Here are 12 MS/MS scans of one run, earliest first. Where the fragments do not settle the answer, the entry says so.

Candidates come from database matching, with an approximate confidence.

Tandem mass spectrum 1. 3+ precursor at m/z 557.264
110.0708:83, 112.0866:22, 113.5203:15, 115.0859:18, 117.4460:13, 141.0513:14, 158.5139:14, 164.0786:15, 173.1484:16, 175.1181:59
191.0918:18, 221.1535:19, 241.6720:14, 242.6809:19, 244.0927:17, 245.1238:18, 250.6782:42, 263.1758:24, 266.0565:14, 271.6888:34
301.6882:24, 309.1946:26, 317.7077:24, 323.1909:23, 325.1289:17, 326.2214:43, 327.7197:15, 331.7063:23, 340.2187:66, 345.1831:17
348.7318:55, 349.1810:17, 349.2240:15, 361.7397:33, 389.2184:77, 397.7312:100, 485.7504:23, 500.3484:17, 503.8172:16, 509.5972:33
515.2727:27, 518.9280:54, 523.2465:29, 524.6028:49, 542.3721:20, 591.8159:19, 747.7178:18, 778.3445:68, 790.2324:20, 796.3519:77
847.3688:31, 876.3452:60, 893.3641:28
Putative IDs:
- (tmt)-RRHN(deam)S(ph)WSSSSR (about even, 40%)
Identified fragments:
| m/z | ion |
|---|---|
| 110.0708 | Imm-H |
| 112.0866 | Imm-R-NH3 |
| 175.1181 | y1 |
| 245.1238 | y2-NH3 |
| 263.1758 | b2-NH3 2+ |
| 271.6888 | b2 2+ |
| 331.7063 | b3-NH3 2+ |
| 340.2187 | b3 2+ |
| 349.1810 | y3 |
| 389.2184 | b4-NH3 2+ |
| 397.7312 | b4 2+ |
| 523.2465 | y5 |
| 524.6028 | parent-H3PO4 3+ |
| 542.3721 | b2 |
| 778.3445 | y7-H3PO4 |
| 893.3641 | y8-H3PO4 |

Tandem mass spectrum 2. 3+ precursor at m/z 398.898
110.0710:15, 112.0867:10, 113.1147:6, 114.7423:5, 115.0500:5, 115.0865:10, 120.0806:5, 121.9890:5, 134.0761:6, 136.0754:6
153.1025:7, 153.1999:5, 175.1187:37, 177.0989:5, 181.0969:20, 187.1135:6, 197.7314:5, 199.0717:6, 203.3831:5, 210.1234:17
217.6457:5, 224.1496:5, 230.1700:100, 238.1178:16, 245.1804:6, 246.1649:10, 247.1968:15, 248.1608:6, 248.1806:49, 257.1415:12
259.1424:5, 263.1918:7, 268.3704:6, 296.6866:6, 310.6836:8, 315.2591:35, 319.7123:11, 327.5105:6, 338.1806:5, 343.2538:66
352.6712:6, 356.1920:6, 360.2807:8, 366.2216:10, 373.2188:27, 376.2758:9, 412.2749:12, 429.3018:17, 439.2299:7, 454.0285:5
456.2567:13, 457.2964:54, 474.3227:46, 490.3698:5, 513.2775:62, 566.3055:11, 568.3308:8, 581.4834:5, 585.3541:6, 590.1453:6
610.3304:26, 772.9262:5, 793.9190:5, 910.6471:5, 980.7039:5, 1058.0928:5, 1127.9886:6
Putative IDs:
- (tmt)-LNQPGT(-h2o)PTR (highly likely, 90%)
Identified fragments:
| m/z | ion |
|---|---|
| 112.0867 | Imm-R-NH3 |
| 153.1025 | T(-h2o)P-CO internal |
| 175.1187 | y1 |
| 181.0969 | T(-h2o)P internal |
| 187.1135 | y3 2+ |
| 230.1700 | tag ion |
| 238.1178 | PGT(-h2o) internal |
| 257.1415 | y5 2+ |
| 259.1424 | y2-NH3 |
| 315.2591 | a1 |
| 343.2538 | b1 |
| 356.1920 | y3-NH3 |
| 373.2188 | y3 |
| 429.3018 | a2 |
| 439.2299 | y4-NH3 |
| 456.2567 | y4 |
| 457.2964 | b2 |
| 513.2775 | y5 |
| 568.3308 | b3-NH3 |
| 585.3541 | b3 |
| 610.3304 | y6 |

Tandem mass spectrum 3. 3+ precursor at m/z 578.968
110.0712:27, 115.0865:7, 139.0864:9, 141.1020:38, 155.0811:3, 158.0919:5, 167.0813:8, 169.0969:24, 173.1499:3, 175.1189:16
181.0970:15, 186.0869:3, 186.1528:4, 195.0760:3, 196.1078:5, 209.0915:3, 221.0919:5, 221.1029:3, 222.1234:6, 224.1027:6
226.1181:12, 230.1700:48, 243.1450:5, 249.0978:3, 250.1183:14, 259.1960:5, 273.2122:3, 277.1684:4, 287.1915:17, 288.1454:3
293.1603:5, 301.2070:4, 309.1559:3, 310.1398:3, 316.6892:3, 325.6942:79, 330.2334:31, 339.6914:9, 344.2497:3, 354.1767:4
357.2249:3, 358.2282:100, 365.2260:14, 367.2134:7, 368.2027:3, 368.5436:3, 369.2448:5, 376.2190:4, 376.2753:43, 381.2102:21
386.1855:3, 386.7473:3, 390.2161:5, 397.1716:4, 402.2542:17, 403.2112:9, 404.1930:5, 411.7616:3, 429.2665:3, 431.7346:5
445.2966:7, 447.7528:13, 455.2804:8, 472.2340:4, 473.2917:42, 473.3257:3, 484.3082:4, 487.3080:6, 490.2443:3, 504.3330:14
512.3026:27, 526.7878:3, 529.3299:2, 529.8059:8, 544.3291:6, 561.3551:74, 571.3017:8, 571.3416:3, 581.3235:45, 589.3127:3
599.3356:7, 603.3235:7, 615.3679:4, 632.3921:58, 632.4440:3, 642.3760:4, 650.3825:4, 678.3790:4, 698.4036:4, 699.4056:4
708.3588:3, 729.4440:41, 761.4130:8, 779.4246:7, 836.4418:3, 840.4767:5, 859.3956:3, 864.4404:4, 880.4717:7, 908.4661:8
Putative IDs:
- (tmt)-GAPGS(ph)PTEPAGQK(tmt) (highly likely, 95%)
Identified fragments:
| m/z | ion |
|---|---|
| 141.1020 | AP-CO internal |
| 155.0811 | PG internal |
| 158.0919 | GQ-CO internal |
| 169.0969 | AP internal |
| 186.0869 | GQ internal |
| 226.1181 | APG internal |
| 230.1700 | tag ion |
| 259.1960 | a1 |
| 287.1915 | b1 |
| 330.2334 | a2 |
| 354.1767 | PAGQ internal |
| 358.2282 | b2 |
| 365.2260 | y5 2+ |
| 376.2753 | y1 |
| 455.2804 | b3 |
| 484.3082 | a4 |
| 487.3080 | y2-NH3 |
| 504.3330 | y2 |
| 512.3026 | b4 |
| 544.3291 | y3-NH3 |
| 561.3551 | y3 |
| 581.3235 | b5-H3PO4 |
| 615.3679 | y4-NH3 |
| 632.3921 | y4 |
| 678.3790 | b6-H3PO4 |
| 729.4440 | y5 |
| 779.4246 | b7-H3PO4 |
| 840.4767 | y6-H2O |
| 859.3956 | b7-H2O |
| 908.4661 | b8-H3PO4 |

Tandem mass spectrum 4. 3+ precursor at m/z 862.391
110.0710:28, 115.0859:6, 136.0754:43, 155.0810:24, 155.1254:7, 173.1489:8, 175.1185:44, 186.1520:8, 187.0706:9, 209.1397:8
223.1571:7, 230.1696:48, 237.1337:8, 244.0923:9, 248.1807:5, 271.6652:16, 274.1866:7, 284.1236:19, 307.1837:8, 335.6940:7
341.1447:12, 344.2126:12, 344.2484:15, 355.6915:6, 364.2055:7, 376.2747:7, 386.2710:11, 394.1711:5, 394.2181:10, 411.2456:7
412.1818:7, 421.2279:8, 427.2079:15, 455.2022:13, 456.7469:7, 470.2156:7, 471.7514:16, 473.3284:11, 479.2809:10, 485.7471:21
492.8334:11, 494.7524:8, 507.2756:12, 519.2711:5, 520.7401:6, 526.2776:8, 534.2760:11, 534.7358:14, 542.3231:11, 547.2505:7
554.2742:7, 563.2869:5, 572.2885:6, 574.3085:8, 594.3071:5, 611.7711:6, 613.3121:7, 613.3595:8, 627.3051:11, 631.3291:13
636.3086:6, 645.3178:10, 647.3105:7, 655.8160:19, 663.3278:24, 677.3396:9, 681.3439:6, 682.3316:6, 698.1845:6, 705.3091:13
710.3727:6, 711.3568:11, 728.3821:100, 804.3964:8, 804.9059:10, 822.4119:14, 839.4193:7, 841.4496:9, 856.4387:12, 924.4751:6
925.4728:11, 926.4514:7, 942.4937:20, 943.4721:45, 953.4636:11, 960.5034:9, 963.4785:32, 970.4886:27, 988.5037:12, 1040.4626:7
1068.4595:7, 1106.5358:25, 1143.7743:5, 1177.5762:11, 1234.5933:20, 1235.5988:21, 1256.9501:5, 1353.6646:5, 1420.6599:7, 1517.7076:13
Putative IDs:
- (tmt)-RSS(ph)AGGGGEPGEGAYSQPGYHVR (more likely than not, 65%)
- (tmt)-RS(ph)SAGGGGEPGEGAYSQPGYHVR (less likely, 35%)
Identified fragments (best match):
| m/z | ion |
|---|---|
| 110.0710 | Imm-H |
| 136.0754 | Imm-Y |
| 155.0810 | PG internal |
| 175.1185 | y1 |
| 187.0706 | GE internal |
| 209.1397 | HV-CO internal |
| 230.1696 | tag ion |
| 237.1337 | HV internal |
| 244.0923 | GGE internal |
| 271.6652 | b3-H3PO4 2+ |
| 274.1866 | y2 |
| 284.1236 | GEP internal |
| 307.1837 | b4-H3PO4 2+ |
| 335.6940 | b5-H3PO4 2+ |
| 341.1447 | GGEP internal |
| 364.2055 | b6-H3PO4 2+ |
| 386.2710 | b1 |
| 394.2181 | y3-NH3 |
| 411.2456 | y3 |
| 412.1818 | PGEGA internal |
| 421.2279 | b8-H3PO4 2+ |
| 455.2022 | PGYH internal |
| 470.2156 | b8 2+ |
| 485.7471 | b9-H3PO4 2+ |
| 534.2760 | b10-H3PO4 2+ |
| 534.7358 | b9 2+ |
| 542.3231 | b3-H3PO4 |
| 554.2742 | PGYHV internal |
| 574.3085 | y4 |
| 611.7711 | b11 2+ |
| 613.3595 | b4-H3PO4 |
| 627.3051 | b12-H3PO4 2+ |
| 631.3291 | y5 |
| 655.8160 | b13-H3PO4 2+ |
| 711.3568 | y6-NH3 |
| 728.3821 | y6 |
| 839.4193 | y7-NH3 |
| 841.4496 | b8-H3PO4 |
| 856.4387 | y7 |
| 926.4514 | y8-NH3 |
| 943.4721 | y8 |
| 970.4886 | b9-H3PO4 |
| 1040.4626 | a9 |
| 1068.4595 | b9 |
| 1106.5358 | y9 |
| 1177.5762 | y10 |
| 1234.5933 | y11 |
| 1235.5988 | y11 M+1 |
| 1420.6599 | y13 |
| 1517.7076 | y14 |

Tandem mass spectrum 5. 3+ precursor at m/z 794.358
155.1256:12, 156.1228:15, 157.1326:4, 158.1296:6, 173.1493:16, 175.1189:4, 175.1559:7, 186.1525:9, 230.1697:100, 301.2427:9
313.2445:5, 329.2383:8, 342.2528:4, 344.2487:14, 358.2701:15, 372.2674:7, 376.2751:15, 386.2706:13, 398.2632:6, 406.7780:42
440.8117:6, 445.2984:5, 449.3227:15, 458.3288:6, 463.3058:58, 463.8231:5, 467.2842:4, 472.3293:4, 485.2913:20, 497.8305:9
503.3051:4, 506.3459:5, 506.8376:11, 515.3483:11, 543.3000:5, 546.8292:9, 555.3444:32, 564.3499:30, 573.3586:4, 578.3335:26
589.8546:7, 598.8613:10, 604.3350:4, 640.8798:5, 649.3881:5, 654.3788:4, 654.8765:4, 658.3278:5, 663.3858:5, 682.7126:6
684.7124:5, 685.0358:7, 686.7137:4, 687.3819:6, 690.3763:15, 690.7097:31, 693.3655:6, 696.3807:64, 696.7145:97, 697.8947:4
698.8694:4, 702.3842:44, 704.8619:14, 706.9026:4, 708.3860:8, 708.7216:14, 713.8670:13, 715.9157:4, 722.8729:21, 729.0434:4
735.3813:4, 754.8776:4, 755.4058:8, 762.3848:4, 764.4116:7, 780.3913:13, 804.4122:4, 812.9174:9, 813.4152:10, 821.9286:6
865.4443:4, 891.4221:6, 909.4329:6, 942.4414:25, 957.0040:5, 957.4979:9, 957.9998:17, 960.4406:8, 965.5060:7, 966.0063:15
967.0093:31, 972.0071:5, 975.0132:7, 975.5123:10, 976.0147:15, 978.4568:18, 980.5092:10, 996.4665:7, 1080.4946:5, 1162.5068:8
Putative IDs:
- (tmt)-RK(tmt)S(ph)LS(ph)DS(ph)ESDDSK(tmt) (highly likely, 95%)
Identified fragments:
| m/z | ion |
|---|---|
| 230.1697 | tag ion |
| 372.2674 | b2 2+ |
| 376.2751 | y1 |
| 386.2706 | b1 |
| 406.7780 | b3-H3PO4 2+ |
| 445.2984 | y2-H2O |
| 463.3058 | y2 |
| 503.3051 | b4-H2O 2+ |
| 578.3335 | y3 |
| 604.3350 | b6-H3PO4 2+ |
| 693.3655 | y4 |
| 762.3848 | y5-H2O |
| 780.3913 | y5 |
| 891.4221 | y6-H2O |
| 909.4329 | y6 |
| 978.4568 | y7-H3PO4 |

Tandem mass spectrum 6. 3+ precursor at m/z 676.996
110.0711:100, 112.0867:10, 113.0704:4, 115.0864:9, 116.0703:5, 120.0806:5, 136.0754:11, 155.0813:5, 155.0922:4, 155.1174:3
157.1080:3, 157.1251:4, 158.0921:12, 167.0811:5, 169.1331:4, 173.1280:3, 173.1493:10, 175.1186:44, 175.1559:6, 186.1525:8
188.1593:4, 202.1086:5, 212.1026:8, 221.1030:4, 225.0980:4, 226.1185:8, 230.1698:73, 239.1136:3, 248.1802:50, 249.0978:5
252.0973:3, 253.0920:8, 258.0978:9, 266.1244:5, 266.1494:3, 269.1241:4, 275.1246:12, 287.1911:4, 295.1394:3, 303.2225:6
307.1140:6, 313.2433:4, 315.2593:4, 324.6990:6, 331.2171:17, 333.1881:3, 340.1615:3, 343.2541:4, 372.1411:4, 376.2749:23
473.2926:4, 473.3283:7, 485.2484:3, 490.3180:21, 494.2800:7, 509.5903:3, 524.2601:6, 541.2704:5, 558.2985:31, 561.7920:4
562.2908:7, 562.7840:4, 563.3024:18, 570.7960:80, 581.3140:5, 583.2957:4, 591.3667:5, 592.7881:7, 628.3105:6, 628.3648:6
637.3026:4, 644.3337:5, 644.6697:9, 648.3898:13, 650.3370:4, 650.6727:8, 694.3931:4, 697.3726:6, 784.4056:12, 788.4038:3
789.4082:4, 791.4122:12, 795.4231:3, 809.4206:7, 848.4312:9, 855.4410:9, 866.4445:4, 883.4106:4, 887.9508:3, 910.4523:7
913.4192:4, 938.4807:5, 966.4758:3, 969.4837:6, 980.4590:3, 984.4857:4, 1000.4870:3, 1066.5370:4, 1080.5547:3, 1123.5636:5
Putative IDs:
- (tmt)-TYS(ph)IDGPNASRPQSAR (almost certain, 99%)
Identified fragments:
| m/z | ion |
|---|---|
| 112.0867 | Imm-R-NH3 |
| 136.0754 | Imm-Y |
| 157.1080 | y1-H2O |
| 158.0921 | y1-NH3 |
| 175.1186 | y1 |
| 230.1698 | tag ion |
| 269.1241 | GPN internal |
| 303.2225 | a1 |
| 331.2171 | b1 |
| 333.1881 | y3 |
| 340.1615 | GPNA internal |
| 485.2484 | y9-NH3 2+ |
| 494.2800 | b2 |
| 541.2704 | y5-NH3 |
| 558.2985 | y5 |
| 561.7920 | y11-H2O 2+ |
| 563.3024 | b3-H3PO4 |
| 570.7960 | y11 2+ |
| 628.3105 | y12 2+ |
| 644.3337 | parent-H3PO4 3+ |
| 644.6697 | parent-H3PO4 3+ M+1 |
| 697.3726 | y6-NH3 |
| 784.4056 | y7-NH3 |
| 791.4122 | b5-H3PO4 |
| 848.4312 | b6-H3PO4 |
| 855.4410 | y8-NH3 |
| 883.4106 | b14-H2O 2+ |
| 969.4837 | y9-NH3 |
| 1066.5370 | y10-NH3 |
| 1123.5636 | y11-NH3 |

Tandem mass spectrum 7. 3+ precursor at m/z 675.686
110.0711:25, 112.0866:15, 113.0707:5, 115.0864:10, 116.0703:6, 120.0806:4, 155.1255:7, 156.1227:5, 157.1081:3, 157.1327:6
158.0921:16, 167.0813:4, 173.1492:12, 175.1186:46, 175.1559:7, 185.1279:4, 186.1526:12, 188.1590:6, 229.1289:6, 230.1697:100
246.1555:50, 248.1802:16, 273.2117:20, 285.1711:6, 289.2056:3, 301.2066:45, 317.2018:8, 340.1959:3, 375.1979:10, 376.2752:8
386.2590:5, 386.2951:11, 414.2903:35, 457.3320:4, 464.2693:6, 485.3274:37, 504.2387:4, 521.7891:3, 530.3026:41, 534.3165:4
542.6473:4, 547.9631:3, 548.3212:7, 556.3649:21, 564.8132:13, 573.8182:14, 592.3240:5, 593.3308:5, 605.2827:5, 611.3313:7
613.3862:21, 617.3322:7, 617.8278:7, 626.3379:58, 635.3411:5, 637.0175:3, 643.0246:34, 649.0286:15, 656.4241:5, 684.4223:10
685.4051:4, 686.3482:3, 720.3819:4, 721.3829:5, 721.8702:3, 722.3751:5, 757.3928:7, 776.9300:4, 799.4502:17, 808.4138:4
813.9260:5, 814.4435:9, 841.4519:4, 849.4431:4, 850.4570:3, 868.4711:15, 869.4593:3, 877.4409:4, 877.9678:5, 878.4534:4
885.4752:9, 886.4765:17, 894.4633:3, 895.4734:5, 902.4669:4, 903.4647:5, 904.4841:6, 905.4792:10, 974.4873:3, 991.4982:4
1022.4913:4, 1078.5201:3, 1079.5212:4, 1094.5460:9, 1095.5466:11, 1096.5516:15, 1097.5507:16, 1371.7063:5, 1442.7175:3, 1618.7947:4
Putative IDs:
- (tmt)-ALAAGADS(ph)PK(tmt)TEEAR (almost certain, 99%)
Identified fragments:
| m/z | ion |
|---|---|
| 112.0866 | Imm-R-NH3 |
| 157.1081 | y1-H2O |
| 157.1327 | LA-CO internal |
| 158.0921 | y1-NH3 |
| 175.1186 | y1 |
| 185.1279 | LA internal |
| 229.1289 | y2-NH3 |
| 230.1697 | tag ion |
| 246.1555 | y2 |
| 273.2117 | a1 |
| 301.2066 | b1 |
| 375.1979 | y3 |
| 386.2951 | a2 |
| 414.2903 | b2 |
| 457.3320 | a3 |
| 485.3274 | b3 |
| 504.2387 | y4 |
| 521.7891 | y7-NH3 2+ |
| 530.3026 | y7 2+ |
| 556.3649 | b4 |
| 564.8132 | y8-H3PO4 2+ |
| 605.2827 | y5 |
| 613.3862 | b5 |
| 643.0246 | parent-H3PO4 3+ |
| 656.4241 | a6 |
| 684.4223 | b6 |
| 685.4051 | PK(tmt)TE internal |
| 721.8702 | y12-H3PO4 2+ |
| 722.3751 | y12-H3PO4 2+ M+1 |
| 757.3928 | y13-H3PO4 2+ |
| 799.4502 | b7 |
| 814.4435 | PK(tmt)TEE internal |
| 841.4519 | b13-H3PO4 2+ |
| 868.4711 | b8-H3PO4 |
| 1371.7063 | y11-H3PO4 |

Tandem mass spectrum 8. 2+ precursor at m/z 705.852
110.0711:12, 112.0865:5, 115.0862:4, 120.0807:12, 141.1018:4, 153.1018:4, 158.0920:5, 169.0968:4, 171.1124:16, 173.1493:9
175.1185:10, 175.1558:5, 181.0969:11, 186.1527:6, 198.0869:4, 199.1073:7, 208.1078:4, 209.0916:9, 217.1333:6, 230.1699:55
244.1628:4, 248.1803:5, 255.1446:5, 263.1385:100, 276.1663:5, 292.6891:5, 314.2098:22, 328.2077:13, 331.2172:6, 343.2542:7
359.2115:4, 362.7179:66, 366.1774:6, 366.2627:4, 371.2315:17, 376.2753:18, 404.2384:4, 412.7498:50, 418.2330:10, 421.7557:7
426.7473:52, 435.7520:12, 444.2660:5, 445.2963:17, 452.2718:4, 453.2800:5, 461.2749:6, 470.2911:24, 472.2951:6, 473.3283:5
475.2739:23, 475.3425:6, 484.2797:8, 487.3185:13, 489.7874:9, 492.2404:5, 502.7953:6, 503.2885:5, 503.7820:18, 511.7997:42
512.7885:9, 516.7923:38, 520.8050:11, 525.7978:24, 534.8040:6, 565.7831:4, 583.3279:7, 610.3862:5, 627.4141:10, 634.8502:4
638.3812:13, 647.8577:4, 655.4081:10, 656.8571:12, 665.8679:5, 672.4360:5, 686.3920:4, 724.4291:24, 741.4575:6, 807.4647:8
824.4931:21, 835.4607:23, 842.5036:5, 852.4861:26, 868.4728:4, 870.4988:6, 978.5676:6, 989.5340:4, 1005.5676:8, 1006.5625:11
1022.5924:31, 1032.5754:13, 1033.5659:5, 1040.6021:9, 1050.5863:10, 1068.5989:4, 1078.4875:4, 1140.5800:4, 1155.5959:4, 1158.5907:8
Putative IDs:
- (tmt)-TRPASQPT(ph)PF (about even, 50%)
- (tmt)-TRPAS(ph)QPTPF (about even, 50%)
Identified fragments (best match):
| m/z | ion |
|---|---|
| 112.0865 | Imm-R-NH3 |
| 120.0807 | Imm-F |
| 230.1699 | tag ion |
| 263.1385 | y2 |
| 331.2172 | b1 |
| 362.7179 | b5-H2O 2+ |
| 426.7473 | b6-H2O 2+ |
| 435.7520 | b6 2+ |
| 470.2911 | b2-NH3 |
| 475.2739 | b7-H2O 2+ |
| 484.2797 | b7 2+ |
| 487.3185 | b2 |
| 525.7978 | b8-H3PO4 2+ |
| 565.7831 | b8-H2O 2+ |
| 627.4141 | a4 |
| 638.3812 | b4-NH3 |
| 655.4081 | b4 |
| 656.8571 | parent-H3PO4 2+ |
| 724.4291 | b5-H2O |
| 842.5036 | a6 |
| 852.4861 | b6-H2O |
| 870.4988 | b6 |
| 1050.5863 | b8-H3PO4 |

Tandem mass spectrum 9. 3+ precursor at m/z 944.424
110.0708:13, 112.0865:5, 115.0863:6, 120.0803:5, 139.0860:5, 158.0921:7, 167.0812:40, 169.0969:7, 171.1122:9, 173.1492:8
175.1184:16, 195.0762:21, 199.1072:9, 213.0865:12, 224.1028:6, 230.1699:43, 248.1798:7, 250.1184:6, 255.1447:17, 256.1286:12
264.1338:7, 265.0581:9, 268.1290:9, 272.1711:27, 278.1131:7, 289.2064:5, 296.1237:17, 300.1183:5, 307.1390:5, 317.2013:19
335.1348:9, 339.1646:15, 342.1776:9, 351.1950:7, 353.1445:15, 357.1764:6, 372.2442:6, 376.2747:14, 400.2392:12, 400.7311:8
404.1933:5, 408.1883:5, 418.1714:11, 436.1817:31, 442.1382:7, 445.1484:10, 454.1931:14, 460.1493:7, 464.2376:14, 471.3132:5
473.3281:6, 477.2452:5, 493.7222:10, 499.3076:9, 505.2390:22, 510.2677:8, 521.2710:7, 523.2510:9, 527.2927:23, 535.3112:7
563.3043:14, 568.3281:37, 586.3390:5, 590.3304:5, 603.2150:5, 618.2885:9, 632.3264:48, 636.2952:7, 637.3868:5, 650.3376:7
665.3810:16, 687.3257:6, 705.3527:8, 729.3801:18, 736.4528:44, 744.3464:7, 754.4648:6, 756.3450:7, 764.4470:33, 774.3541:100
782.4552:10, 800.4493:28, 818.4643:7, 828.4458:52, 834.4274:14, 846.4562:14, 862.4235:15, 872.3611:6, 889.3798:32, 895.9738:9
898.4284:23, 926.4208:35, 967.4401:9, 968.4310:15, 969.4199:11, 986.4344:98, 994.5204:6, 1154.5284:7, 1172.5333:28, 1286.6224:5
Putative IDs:
- (tmt)-SM(ox)VSPVPS(ph)PT(ph)GTISVPN(deam)SC(cam)PASPR (highly likely, 90%)
Identified fragments:
| m/z | ion |
|---|---|
| 112.0865 | Imm-R-NH3 |
| 158.0921 | y1-NH3 |
| 169.0969 | PA internal |
| 175.1184 | y1 |
| 213.0865 | PN(deam) internal |
| 230.1699 | tag ion |
| 255.1447 | y2-NH3 |
| 256.1286 | PAS internal |
| 265.0581 | PS(ph) internal |
| 272.1711 | y2 |
| 289.2064 | a1 |
| 300.1183 | PN(deam)S internal |
| 317.2013 | b1 |
| 342.1776 | y3-NH3 |
| 400.2392 | b2-CH4SO |
| 460.1493 | PN(deam)SC(cam) internal |
| 464.2376 | b2 |
| 493.7222 | y9 2+ |
| 499.3076 | b3-CH4SO |
| 510.2677 | y5-NH3 |
| 527.2927 | y5 |
| 535.3112 | a3 |
| 563.3043 | b3 |
| 586.3390 | b4-CH4SO |
| 632.3264 | b4-H2O |
| 650.3376 | b4 |
| 687.3257 | y6 |
| 729.3801 | b5-H2O |
| 756.3450 | y7-H2O |
| 774.3541 | y7 |
| 782.4552 | b6-CH4SO |
| 818.4643 | a6 |
| 828.4458 | b6-H2O |
| 846.4562 | b6 |
| 872.3611 | y8-NH3 |
| 889.3798 | y8 |
| 968.4310 | y9-H2O |
| 986.4344 | y9 |
| 1154.5284 | y11-H2O |
| 1172.5333 | y11 |

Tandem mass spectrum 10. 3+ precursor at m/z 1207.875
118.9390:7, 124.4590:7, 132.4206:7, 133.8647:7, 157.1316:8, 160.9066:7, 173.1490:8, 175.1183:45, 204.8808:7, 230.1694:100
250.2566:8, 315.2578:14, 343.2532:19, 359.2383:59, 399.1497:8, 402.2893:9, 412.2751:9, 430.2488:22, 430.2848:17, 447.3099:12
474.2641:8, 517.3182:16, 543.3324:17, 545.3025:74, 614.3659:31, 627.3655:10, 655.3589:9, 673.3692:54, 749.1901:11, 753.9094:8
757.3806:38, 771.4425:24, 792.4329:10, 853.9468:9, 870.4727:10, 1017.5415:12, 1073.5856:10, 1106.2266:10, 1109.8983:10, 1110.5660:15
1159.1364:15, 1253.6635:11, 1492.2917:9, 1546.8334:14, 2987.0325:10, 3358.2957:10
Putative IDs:
- (tmt)-LSSSS(ph)PGATVS(ph)PSSS(ph)DAEYDK(tmt)LPDADLAR (less likely, 10%)
- (tmt)-LSSSS(ph)PGATVS(ph)PSS(ph)SDAEYDK(tmt)LPDADLAR (less likely, 10%)
- (tmt)-LSSSS(ph)PGATVS(ph)PS(ph)SSDAEYDK(tmt)LPDADLAR (less likely, 10%)
- (tmt)-LSSSS(ph)PGAT(ph)VS(ph)PSSSDAEYDK(tmt)LPDADLAR (less likely, 5%)
Identified fragments (best match):
| m/z | ion |
|---|---|
| 175.1183 | y1 |
| 230.1694 | tag ion |
| 315.2578 | a1 |
| 343.2532 | b1 |
| 359.2383 | y3 |
| 399.1497 | PDAD internal |
| 402.2893 | a2 |
| 412.2751 | b2-H2O |
| 430.2848 | b2 |
| 474.2641 | y4 |
| 517.3182 | b3 |
| 545.3025 | y5 |
| 614.3659 | y9 2+ |
| 673.3692 | b5-H3PO4 |
| 757.3806 | y7 |
| 870.4727 | y8 |

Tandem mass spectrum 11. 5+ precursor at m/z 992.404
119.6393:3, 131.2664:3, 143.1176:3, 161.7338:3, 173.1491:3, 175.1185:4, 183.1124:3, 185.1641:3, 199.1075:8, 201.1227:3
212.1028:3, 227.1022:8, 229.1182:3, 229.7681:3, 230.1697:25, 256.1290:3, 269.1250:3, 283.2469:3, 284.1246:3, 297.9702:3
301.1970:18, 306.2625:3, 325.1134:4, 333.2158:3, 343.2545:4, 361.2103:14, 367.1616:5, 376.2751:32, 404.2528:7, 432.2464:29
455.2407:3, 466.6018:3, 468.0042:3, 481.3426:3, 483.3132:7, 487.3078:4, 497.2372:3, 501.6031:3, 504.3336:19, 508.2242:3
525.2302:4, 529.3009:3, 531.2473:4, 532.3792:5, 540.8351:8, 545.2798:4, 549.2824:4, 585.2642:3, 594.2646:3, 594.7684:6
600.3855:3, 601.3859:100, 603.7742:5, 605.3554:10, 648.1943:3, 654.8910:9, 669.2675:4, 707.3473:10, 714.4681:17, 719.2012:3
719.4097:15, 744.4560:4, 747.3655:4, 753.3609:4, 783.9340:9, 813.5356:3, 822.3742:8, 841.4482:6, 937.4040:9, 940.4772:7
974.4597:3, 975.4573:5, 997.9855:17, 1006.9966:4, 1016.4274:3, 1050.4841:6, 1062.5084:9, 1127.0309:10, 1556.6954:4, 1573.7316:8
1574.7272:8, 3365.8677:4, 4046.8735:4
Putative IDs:
- (tmt)-MAPPPK(tmt)EVEEDS(ph)EDEEM(ox)S(ph)EDEEDDS(ph)S(ph)GEEVVIPQK(tmt) (highly likely, 95%)
Identified fragments:
| m/z | ion |
|---|---|
| 201.1227 | EV-CO internal |
| 229.1182 | EV internal |
| 230.1697 | tag ion |
| 301.1970 | y3 2+ |
| 333.2158 | a1 |
| 361.2103 | b1 |
| 376.2751 | y1 |
| 404.2528 | a2 |
| 432.2464 | b2 |
| 487.3078 | y2-NH3 |
| 504.3336 | y2 |
| 529.3009 | b3 |
| 540.8351 | b6 2+ |
| 601.3859 | y3 |
| 605.3554 | b7 2+ |
| 654.8910 | b8 2+ |
| 714.4681 | y4 |
| 719.4097 | b9 2+ |
| 783.9340 | b10 2+ |
| 813.5356 | y5 |
| 841.4482 | b11 2+ |
| 940.4772 | b13-H3PO4 2+ |
| 997.9855 | b14-H3PO4 2+ |
| 1016.4274 | y15-H2O 2+ |
| 1062.5084 | b15-H3PO4 2+ |
| 1127.0309 | b16-H3PO4 2+ |

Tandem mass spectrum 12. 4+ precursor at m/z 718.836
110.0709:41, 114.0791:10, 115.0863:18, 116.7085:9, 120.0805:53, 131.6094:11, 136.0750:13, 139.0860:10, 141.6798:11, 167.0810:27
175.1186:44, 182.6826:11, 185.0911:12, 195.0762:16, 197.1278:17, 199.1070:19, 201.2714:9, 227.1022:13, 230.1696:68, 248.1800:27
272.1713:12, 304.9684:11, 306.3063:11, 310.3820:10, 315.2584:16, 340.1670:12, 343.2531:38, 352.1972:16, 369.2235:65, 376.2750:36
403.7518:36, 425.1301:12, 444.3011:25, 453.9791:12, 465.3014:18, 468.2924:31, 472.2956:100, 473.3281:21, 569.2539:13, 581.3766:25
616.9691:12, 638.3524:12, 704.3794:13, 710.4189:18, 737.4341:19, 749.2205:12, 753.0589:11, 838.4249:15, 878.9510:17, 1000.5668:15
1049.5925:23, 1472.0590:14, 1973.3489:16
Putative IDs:
- (tmt)-LEPVS(ph)PPS(ph)PPHT(ph)DPELELVPPR (highly likely, 85%)
Identified fragments:
| m/z | ion |
|---|---|
| 110.0709 | Imm-H |
| 175.1186 | y1 |
| 197.1278 | PV internal |
| 199.1070 | EP-CO internal |
| 227.1022 | EP internal |
| 230.1696 | tag ion |
| 272.1713 | y2 |
| 315.2584 | a1 |
| 343.2531 | b1 |
| 352.1972 | y3-NH3 |
| 369.2235 | y3 |
| 444.3011 | a2 |
| 468.2924 | y4 |
| 472.2956 | b2 |
| 581.3766 | y5 |
| 710.4189 | y6 |
| 737.4341 | b5-H3PO4 |
| 1049.5925 | y9 |

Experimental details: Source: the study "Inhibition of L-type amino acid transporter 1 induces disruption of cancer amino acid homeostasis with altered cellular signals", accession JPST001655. Sample source (organism): Homo sapiens. Conditions of this sample: material: biliary tract cancer cells; strain: KKU-100; time: 15 min; extract: Fe(III)-IMAC phosphopeptide enrichment. enzyme=trypsin. The data come from Q Exactive.